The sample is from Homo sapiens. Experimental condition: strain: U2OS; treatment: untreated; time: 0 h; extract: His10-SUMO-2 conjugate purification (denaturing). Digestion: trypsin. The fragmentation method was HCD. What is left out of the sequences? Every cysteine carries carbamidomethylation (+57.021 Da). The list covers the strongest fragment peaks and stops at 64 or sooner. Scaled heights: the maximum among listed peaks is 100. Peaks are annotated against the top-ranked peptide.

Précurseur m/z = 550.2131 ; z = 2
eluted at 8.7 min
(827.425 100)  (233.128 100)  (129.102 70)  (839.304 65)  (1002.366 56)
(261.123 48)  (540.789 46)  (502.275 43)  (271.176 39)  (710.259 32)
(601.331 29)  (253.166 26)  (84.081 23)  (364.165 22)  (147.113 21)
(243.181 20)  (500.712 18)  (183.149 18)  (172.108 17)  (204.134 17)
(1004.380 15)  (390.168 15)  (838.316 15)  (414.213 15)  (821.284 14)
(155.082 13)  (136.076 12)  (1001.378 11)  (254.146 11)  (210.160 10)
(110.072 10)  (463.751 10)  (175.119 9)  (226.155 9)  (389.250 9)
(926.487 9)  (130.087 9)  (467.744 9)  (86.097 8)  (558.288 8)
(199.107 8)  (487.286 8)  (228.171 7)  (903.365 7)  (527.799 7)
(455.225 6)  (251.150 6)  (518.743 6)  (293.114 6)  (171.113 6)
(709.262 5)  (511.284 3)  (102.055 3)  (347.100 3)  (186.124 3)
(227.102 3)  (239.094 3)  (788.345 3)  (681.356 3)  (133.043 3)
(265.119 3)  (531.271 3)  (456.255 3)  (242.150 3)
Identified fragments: 84.08: imm K-NH3; 102.06: imm E; 129.10: y1-H2O+; 130.09: y1-NH3+; 133.04: imm C(cam); 136.08: imm Y; 147.11: y1+; 186.12: y2-H2O+; 204.13: y2+; 233.13: a2+; 261.12: b2+; 347.10: internal-ECG; 364.17: y3+; 390.17: b3+; 710.26: y6+; 821.28: y7-H2O+; 839.30: y7+; 1002.37: y8+
Best match: PYECGECGK (confidence 65%); alternatively PYQ[Deamidated]CGECGK (confidence 20%)
Precursor neutral mass: 1098.412 Da